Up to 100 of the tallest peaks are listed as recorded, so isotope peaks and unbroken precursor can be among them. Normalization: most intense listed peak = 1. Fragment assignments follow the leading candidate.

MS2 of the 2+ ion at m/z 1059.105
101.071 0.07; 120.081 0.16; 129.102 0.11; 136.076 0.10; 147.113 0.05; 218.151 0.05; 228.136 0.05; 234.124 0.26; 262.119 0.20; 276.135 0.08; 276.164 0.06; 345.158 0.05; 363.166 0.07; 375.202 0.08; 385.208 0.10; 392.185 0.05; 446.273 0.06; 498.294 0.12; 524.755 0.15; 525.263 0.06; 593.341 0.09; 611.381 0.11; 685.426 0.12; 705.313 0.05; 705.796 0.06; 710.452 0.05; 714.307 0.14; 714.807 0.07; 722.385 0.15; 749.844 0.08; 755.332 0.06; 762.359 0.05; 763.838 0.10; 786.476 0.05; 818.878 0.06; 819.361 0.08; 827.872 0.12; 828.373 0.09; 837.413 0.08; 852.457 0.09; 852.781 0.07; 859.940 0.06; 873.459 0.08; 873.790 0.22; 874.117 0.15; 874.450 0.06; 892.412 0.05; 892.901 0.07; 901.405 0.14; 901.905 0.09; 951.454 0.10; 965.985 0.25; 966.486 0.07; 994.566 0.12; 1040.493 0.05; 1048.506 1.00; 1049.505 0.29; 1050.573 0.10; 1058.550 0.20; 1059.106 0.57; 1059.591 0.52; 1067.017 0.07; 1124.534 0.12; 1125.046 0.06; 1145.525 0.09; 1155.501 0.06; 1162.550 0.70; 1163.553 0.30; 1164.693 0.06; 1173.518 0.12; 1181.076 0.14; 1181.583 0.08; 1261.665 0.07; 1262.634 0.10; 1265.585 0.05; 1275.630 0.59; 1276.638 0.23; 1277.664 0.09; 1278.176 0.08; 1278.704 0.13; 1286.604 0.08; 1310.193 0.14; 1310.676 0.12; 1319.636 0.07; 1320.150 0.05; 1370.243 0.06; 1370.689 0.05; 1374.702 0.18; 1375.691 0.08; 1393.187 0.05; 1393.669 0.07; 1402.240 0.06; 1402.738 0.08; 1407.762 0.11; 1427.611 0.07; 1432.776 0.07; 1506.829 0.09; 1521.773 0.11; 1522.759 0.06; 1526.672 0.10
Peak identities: 147.113 (y1 +K), 218.151 (y2 +A), 685.426 (y7), 786.476 (y8 +T), 994.566 (y10 +HA), 1164.693 (y12 +GI), 1278.704 (y13 +N), 1407.762 (y14 +E), 1506.829 (y15 +V), 385.208 (b4), 498.294 (b5 +L), 611.381 (b6 +L), 710.452 (b7 +V), 1432.776 (b14), 129.102 (y1-H2O), 1050.573 (precursor-NH3++), 1059.106 (precursor++)
Proposed sequence: AALELLVENGIHATPVSAIAK
Probability correct: 90%
Alternatives: nothing close
Mods: none; Molecular formula: C95H161N25O29; Calculated mass: 2116.1892 Da; Intensity explained: 16%; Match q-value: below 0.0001; Measured neutral mass: 2116.195 Da; Residues the ladder does not order: A1-E4, G10-I11, H12-A13, P15-I19

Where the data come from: Organisms in this study: Cellulophaga lytica and Pseudosulfitobacter pseudonitzschiae. Sample conditions: material: cells from agar colonies; medium: RMAR agar (1.2% agar). The peptides come from proteins digested with trypsin. Fragmentation was carried out by HCD, with Orbitrap Exploris 480 as the instrument.